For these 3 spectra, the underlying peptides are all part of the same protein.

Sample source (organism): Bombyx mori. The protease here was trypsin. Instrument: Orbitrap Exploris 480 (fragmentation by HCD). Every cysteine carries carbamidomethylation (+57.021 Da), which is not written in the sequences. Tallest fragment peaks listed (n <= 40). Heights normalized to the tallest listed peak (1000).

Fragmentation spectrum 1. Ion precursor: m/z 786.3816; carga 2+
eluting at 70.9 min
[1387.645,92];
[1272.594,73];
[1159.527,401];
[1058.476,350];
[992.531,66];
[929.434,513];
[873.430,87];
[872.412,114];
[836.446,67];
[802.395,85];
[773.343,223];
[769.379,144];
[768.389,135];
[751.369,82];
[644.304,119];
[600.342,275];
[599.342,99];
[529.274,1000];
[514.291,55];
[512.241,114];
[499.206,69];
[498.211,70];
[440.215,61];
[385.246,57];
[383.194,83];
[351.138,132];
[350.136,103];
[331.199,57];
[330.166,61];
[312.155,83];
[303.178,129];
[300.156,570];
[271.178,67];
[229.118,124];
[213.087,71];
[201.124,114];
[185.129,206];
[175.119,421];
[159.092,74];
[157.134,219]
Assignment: ALDLTEGVEDPEQR [99%]
Ion assignments:
157.134 a2
175.119 y1
185.129 b2
201.124 int(LD-CO)
213.087 int(DP)
229.118 int(LD)
300.156 b3
303.178 y2
312.155 int(DLT-H2O)
330.166 int(DLT)
514.291 b5
529.274 y4
644.304 y5
773.343 y6
872.412 y7
929.434 y8
1058.476 y9
1159.527 y10
1387.645 y12

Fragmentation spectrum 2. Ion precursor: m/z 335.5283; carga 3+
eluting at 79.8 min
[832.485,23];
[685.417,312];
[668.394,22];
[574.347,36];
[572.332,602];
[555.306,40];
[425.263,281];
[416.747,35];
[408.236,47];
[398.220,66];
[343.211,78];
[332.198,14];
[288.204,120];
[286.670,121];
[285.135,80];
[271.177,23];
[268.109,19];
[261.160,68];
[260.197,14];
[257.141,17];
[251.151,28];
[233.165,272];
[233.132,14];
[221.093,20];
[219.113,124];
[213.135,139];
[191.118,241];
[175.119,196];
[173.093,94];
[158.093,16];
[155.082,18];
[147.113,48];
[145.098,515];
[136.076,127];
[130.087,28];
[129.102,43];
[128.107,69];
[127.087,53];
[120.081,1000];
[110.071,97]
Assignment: TAFLFHLR [99%]
Ion assignments:
110.071 imm. H
120.081 imm. F
145.098 a2
155.082 b2-H2O
158.093 y1-NH3
173.093 b2
175.119 y1
191.118 int(AF-CO)
213.135 y3++
219.113 int(AF)
233.165 int(FL-CO)
251.151 int(HL)
257.141 int(FH-CO)
261.160 int(FL)
271.177 y2-NH3
285.135 int(FH)
286.670 y4++
288.204 y2
332.198 int(AFL)
343.211 y5++
398.220 int(LFH)
408.236 y3-NH3
416.747 y6++
425.263 y3
555.306 y4-NH3
572.332 y4
668.394 y5-NH3
685.417 y5
832.485 y6

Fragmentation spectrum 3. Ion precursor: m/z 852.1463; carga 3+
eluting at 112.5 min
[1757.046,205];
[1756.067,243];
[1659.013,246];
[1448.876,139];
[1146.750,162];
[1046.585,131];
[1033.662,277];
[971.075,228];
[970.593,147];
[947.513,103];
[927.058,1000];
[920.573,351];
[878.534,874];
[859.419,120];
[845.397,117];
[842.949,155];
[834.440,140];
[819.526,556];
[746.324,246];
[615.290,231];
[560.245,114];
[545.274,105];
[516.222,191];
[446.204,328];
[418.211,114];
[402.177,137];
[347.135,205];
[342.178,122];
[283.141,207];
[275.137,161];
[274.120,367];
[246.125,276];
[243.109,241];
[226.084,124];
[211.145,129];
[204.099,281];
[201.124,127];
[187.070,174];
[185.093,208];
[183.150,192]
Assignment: SWQNVSPPPLGSSALLTPALHLIR [99%]
Ion assignments:
183.150 int(PL-CO)
185.093 int(SP)
211.145 int(PL)
243.109 int(QN)
246.125 a2
274.120 b2
342.178 int(QNV)
402.177 b3
516.222 b4
615.290 b5
819.526 y7
878.534 y17++
920.573 y8
927.058 y18++
970.593 y19++
1033.662 y9
1146.750 y10
1448.876 y14
1659.013 y16
1756.067 y17

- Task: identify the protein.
  Nucleoporin Nup133/Nup155-like N-terminal domain-containing protein (A0A8R2R3M0).

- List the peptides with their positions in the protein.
  TAFLFHLR (483-490), SWQNVSPPPLGSSALLTPALHLIR (708-731), ALDLTEGVEDPEQR (980-993).

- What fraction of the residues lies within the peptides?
  Covered residues: 46/1090 (4%).